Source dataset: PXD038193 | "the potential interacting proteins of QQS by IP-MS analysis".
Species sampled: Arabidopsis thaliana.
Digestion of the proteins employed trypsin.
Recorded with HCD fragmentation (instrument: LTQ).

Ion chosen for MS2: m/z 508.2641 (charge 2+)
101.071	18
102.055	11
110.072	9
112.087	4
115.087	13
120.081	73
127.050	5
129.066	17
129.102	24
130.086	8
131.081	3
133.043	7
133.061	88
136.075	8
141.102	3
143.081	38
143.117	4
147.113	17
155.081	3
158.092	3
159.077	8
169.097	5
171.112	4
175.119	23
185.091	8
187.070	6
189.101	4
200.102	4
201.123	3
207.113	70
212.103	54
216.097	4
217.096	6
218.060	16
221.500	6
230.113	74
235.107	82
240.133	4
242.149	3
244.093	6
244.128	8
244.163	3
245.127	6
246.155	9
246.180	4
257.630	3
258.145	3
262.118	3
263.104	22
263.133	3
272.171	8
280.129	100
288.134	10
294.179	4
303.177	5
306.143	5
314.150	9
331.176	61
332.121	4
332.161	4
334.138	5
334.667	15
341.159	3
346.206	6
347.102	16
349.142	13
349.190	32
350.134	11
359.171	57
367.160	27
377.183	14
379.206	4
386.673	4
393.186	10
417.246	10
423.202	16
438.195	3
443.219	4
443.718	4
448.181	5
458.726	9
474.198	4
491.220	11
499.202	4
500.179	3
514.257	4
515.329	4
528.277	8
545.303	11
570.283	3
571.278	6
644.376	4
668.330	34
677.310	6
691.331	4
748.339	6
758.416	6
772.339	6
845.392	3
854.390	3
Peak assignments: {"y1 +K": 147.113, "y3 +AQ": 346.206, "y4 +A": 417.246, "y5 +Q": 545.303, "y6 +V": 644.376, "y7 +N": 758.416, "b2 +GA": 129.066, "y1-H2O": 129.102, "y1-NH3": 130.086, "y2-NH3": 258.145, "y5-NH3": 528.277, "a2": 101.071, "a3": 230.113, "imm. E": 102.055}
Top hit: GAENVQAAQK
Chance of being right: 90%
Modified residues: none; Molecular formula: C41H70N14O16; Calculated monoisotopic mass: 1014.5094 Da; Error: +4.2 ppm; Matched intensity: 15%; Backbone bonds with an ion: 7 of 9; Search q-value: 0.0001; Neutral mass: 1014.514 Da; Residues whose order the peaks leave open: G1-A2, A8-Q9
Probable co-eluting peptide: C[+57.0215]GEPGHMAR [z=2] - y1 175.119, b2 218.060, y2 246.155, b3 347.102, y4 514.257, y5 571.278, y6 668.330, y8 854.390